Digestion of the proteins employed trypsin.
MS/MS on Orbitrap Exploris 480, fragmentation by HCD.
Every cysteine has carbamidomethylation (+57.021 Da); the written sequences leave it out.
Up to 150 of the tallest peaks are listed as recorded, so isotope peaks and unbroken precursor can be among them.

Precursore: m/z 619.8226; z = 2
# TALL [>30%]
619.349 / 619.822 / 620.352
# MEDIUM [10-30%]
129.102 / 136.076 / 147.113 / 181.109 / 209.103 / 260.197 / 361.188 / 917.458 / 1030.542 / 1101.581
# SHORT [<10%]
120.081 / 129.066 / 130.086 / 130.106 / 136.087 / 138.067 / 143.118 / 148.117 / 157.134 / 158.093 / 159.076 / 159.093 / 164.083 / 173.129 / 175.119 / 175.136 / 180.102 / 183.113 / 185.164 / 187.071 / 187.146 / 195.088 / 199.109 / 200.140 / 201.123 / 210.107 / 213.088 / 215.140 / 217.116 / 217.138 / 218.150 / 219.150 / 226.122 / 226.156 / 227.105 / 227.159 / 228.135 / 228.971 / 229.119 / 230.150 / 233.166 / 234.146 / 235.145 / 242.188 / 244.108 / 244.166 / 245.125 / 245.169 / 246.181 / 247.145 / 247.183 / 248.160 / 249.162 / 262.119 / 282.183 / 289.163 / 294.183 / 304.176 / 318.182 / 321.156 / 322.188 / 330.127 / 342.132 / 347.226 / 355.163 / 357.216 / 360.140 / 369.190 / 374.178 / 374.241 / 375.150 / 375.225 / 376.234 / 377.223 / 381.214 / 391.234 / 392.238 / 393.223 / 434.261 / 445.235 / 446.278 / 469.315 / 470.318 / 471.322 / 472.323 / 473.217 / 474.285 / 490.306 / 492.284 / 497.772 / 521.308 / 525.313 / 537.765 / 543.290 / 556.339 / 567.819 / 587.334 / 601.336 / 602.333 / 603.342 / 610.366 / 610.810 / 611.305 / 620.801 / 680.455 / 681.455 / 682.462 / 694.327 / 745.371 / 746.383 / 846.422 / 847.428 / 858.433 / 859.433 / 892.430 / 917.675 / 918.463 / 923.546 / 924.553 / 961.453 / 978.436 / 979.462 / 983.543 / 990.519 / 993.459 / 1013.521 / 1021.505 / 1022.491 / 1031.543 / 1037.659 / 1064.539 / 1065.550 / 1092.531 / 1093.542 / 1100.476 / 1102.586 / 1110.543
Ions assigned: y1 +R (175.12), y3 +GG (289.16), y7 (745.37), y8 +T (846.42), y9 +A (917.46), y10 +L (1030.54), y11 +A (1101.58), b2 +HA (209.10), b3 +L (322.19), b4 +A (393.22), b11 (1064.54), y1-NH3 (158.09), y10-NH3 (1013.52), b3-H2O (304.18), a2 (181.11), parent²⁺ (619.82), internal-ALAT (357.22), imm(W) (159.09), b2 M+1 (210.11), y8 M+1 (847.43), y9 M+1 (918.46), y10 M+1 (1031.54), b11 M+1 (1065.55), y11 M+1 (1102.59)
Shortlist:
- HALATGNWVGGR | secure, 99%
Formula: C54H83N19O15
Matched intensity: 28%
Precursor neutral mass: 1237.631 Da